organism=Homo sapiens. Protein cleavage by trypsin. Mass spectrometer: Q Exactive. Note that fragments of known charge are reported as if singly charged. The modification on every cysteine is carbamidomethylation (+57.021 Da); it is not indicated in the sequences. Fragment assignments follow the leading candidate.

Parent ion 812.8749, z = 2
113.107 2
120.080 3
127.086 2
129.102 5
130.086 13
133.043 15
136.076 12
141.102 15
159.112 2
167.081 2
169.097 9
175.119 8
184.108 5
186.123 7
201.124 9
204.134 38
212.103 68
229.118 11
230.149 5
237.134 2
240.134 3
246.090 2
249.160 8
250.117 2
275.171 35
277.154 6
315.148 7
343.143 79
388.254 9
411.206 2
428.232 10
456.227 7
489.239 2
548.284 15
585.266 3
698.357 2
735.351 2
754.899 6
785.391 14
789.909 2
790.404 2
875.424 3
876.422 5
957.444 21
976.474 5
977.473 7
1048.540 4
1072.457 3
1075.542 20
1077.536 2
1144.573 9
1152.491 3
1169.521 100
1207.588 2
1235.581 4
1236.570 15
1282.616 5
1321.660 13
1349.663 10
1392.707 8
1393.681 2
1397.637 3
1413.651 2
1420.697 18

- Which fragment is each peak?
  120.080,imm. F
136.076,imm. Y
175.119,y1
184.108,a2
212.103,b2
246.090,int. NM
315.148,a3
343.143,b3
428.232,a4
456.227,b4
585.266,y10^2
785.391,y6
957.444,y8
1072.457,y9
1152.491,y10-NH3
1169.521,y10
1282.616,y11
1413.651,y12

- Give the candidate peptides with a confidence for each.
  PNMIPDGDFNSYVR
Estimated confidence: 99%
Other contenders: nothing close

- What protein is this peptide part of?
  Complement C4-A (C4A, P0C0L4), residues 966 to 979 (other genes whose proteins hold it: 1).